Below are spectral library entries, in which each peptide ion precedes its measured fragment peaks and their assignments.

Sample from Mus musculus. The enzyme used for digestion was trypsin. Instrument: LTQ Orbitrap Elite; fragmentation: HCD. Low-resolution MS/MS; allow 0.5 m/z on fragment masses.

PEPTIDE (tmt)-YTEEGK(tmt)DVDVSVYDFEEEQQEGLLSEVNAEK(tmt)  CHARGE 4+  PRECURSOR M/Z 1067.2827
101.07 25
230.17 54
240.10 33
376.28 43 [y1]
472.53 21
497.97 24
505.33 40 [y2]
576.37 29 [y3]
690.42 57 [y4]
748.42 66 [b9^2]
748.92 36
767.49 23
789.50 45 [y5]
797.96 33 [b10^2]
821.31 24
832.48 24 [b11-H2O^2]
841.47 40 [b11^2]
881.99 25 [b12-H2O^2]
891.03 43 [b12^2]
891.52 38
1005.40 25
1005.60 63 [y7]
1018.06 25
1030.08 100 [b14^2]
1030.59 59
1118.69 42 [y8]
1145.11 27
1148.59 25 [b6-H2O]
1168.16 55 [b16^2]
1168.67 32
1232.67 28 [b17^2]
1267.22 25
1288.84 26 [y10]
1761.49 28
1952.46 25
ID confidence: 99%